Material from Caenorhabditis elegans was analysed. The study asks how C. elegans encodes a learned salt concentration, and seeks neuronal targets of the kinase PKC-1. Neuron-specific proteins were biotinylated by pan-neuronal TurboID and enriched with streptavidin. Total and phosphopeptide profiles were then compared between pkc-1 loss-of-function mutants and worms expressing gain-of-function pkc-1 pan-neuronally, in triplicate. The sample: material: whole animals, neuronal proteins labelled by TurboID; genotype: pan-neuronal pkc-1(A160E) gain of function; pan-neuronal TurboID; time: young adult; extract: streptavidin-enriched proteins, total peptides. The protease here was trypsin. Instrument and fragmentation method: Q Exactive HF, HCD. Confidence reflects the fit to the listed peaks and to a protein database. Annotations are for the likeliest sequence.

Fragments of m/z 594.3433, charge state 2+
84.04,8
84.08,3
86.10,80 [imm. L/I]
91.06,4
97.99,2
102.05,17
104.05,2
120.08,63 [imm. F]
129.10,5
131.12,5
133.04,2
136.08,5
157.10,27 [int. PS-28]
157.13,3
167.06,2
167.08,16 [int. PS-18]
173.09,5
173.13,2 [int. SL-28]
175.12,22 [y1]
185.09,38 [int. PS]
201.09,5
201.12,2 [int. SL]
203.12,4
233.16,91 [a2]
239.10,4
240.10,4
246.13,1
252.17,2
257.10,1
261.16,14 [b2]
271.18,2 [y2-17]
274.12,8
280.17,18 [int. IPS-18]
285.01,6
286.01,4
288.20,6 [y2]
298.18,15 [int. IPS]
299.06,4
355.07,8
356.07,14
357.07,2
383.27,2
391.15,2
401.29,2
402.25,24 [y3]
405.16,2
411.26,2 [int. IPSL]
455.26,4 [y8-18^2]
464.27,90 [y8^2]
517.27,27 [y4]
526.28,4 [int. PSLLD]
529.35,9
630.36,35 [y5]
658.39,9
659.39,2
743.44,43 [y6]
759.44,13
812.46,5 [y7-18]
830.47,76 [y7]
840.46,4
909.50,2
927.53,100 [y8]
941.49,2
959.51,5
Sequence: FIPSLLDNLR (99%)
PTMs: none
Calculated mass: 1186.6710 Da
Mass error: +0.9 ppm
Bonds covered: 8 of 9
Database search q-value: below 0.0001
Organism: Caenorhabditis elegans
Order not shown by the fragments: F1-I2